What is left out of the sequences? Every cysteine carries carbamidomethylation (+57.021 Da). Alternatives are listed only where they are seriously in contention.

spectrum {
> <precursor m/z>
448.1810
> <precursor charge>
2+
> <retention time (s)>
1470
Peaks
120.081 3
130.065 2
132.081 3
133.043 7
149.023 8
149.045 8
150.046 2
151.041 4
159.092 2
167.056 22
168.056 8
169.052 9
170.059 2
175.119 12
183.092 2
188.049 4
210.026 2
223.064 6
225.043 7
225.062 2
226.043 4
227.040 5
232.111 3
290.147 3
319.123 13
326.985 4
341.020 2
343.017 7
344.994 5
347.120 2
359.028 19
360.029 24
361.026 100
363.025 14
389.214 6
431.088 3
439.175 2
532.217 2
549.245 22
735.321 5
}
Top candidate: CWCVDR
ID confidence: secure, 99%
Alternative assignments: none
Calculated monoisotopic mass: 894.3476 Da; Intensity explained: 21%; Bonds covered: 5 of 5; Observed mass: 894.347 Da
Marked peaks: a1 (133.04), imm(W) (159.09), y1 (175.12), y2 (290.15), a2 (319.12), b2 (347.12), y3 (389.21), precursor-18^2+ (439.18), y4-17 (532.22), y4 (549.25), y5 (735.32)

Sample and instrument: organism=Homo sapiens. Recorded for this sample: material: cerebrospinal fluid; method: label-free nanoLC-MS/MS, Q Exactive DDA Top12. Fragmentation method: HCD.